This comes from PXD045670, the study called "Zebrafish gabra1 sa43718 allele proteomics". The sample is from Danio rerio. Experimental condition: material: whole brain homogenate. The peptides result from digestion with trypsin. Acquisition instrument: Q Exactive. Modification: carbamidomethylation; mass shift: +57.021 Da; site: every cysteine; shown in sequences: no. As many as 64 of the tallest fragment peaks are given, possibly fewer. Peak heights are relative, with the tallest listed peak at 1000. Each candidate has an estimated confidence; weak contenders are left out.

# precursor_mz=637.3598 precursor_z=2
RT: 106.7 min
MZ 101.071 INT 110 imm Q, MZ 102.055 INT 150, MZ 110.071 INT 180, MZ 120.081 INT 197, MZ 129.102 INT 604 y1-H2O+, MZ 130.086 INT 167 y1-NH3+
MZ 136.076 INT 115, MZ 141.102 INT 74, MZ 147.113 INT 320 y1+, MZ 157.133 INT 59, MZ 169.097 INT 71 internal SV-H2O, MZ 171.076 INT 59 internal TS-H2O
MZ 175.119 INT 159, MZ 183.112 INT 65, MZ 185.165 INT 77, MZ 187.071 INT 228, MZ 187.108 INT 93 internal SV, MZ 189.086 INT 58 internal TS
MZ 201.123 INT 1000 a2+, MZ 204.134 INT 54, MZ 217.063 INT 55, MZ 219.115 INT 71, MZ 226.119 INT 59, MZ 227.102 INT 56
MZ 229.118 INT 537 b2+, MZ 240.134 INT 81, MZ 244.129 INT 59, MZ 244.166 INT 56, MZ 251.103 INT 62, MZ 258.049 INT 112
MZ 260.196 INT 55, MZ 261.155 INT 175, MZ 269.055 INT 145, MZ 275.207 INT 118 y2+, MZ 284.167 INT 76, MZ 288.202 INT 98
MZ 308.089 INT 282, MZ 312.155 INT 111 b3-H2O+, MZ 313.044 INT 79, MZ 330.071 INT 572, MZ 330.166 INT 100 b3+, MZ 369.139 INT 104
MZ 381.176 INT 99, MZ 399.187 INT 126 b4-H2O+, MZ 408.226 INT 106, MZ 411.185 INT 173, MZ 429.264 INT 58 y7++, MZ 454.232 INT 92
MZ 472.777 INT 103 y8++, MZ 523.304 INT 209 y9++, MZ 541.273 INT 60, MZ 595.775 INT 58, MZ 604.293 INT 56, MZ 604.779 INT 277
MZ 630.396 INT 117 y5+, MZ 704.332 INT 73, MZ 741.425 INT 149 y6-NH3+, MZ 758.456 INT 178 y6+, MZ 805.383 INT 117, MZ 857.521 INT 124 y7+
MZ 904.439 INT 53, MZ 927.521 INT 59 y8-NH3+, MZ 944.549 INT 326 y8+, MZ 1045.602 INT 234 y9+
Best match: DLTSVQNLQKK (99%)
PTMs: none
Monoisotopic mass: 1272.7038 Da
Error: +1.0 ppm
Bonds covered: 7 of 10
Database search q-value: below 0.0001
Species: Danio rerio